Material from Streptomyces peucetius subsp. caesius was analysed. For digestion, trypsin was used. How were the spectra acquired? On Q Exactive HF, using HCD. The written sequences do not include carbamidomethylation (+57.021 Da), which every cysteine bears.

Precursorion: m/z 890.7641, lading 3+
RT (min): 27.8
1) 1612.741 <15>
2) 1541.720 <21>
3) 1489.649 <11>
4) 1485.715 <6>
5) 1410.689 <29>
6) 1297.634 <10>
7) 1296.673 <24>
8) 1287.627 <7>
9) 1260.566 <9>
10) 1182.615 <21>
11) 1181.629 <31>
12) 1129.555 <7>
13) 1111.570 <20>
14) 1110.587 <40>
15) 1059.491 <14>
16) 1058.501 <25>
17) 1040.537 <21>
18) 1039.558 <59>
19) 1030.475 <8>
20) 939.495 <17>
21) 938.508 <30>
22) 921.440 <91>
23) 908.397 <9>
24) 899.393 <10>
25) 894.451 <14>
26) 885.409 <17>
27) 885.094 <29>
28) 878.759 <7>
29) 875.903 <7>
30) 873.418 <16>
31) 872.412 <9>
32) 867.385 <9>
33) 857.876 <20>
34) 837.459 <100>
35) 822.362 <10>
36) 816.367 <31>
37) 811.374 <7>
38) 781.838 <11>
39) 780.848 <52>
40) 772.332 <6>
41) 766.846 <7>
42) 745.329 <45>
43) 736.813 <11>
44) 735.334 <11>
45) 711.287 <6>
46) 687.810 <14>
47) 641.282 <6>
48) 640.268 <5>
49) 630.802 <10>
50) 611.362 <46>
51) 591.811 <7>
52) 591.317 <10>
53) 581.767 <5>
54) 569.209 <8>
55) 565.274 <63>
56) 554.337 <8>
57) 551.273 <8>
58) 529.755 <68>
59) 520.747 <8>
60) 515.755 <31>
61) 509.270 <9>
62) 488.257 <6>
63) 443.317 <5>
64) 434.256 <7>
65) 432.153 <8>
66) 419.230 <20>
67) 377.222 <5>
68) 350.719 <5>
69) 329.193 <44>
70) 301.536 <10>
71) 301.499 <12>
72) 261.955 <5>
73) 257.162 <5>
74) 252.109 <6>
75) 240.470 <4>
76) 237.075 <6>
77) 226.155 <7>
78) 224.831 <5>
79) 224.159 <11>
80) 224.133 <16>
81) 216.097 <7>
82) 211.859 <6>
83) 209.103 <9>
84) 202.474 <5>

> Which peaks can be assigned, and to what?
m/z 209.10: internal HA
m/z 216.10: b2
m/z 226.16: internal PK
m/z 329.19: y3
m/z 419.23: y8++
m/z 432.15: internal AMND
m/z 509.27: internal PEGPK
m/z 520.75: b9-H2O++
m/z 529.76: b9++
m/z 554.34: y5
m/z 565.27: b10++
m/z 591.32: y12++
m/z 611.36: y6
m/z 630.80: b11++
m/z 687.81: b12++
m/z 735.33: b6
m/z 736.81: b13-NH3++
m/z 745.33: b13++
m/z 772.33: b14-NH3++
m/z 780.85: b14++
m/z 816.37: b15++
m/z 822.36: b7
m/z 837.46: y8
m/z 857.88: b16-H2O++
m/z 885.09: parent-NH3+++
m/z 908.40: b17-H2O++
m/z 921.44: b8
m/z 938.51: y9
m/z 1030.48: b19++
m/z 1039.56: y10
m/z 1058.50: b9
m/z 1110.59: y11
m/z 1129.56: b10
m/z 1181.63: y12
m/z 1260.57: b11
m/z 1296.67: y13
m/z 1410.69: y14
m/z 1489.65: b13
m/z 1541.72: y15

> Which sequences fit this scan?
SQSRFESVHAMNDAATTPEGPKPGR
Probability correct: 0.99